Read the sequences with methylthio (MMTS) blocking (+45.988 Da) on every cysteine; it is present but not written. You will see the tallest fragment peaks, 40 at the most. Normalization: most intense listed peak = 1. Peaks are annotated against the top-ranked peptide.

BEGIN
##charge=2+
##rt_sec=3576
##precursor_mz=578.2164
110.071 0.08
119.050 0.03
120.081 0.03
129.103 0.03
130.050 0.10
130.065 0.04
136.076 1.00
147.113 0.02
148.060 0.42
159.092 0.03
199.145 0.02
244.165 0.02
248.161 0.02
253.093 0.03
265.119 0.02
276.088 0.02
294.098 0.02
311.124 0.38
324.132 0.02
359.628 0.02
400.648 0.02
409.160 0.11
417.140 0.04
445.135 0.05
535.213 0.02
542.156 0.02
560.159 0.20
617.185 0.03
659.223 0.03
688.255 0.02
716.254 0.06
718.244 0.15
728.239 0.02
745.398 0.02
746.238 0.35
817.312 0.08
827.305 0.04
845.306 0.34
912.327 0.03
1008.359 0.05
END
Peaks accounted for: 148.060 y1, 311.124 y2, 445.135 b4, 560.159 b5, 746.238 b6, 845.306 b7, 130.050 y1-18, 417.140 a4, 718.244 a6, 817.312 a7, 253.093 int. HD, 324.132 int. AHD, 110.071 imm(H), 136.076 imm(Y), 159.092 imm(W)
Best match: SCAHDWVYE
Match confidence: 99%
Other candidates: -
Elemental formula: C50H66N12O16S2
Monoisotopic mass: 1154.4161 Da
Cleavages seen: 5 of 8
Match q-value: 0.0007

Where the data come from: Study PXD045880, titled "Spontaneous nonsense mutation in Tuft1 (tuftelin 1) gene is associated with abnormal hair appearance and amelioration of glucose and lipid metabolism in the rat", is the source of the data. Sampled organism(s): Rattus norvegicus. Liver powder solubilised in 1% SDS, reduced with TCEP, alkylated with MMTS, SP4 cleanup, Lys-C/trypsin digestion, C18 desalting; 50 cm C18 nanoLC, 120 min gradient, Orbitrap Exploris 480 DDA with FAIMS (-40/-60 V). The sample: strain: BXH6 recombinant inbred; material: liver; genotype: Tuft1 nonsense mutant. Proteolysis was carried out with trypsin. Peptides were fragmented with HCD and the spectra were recorded on Orbitrap Exploris 480.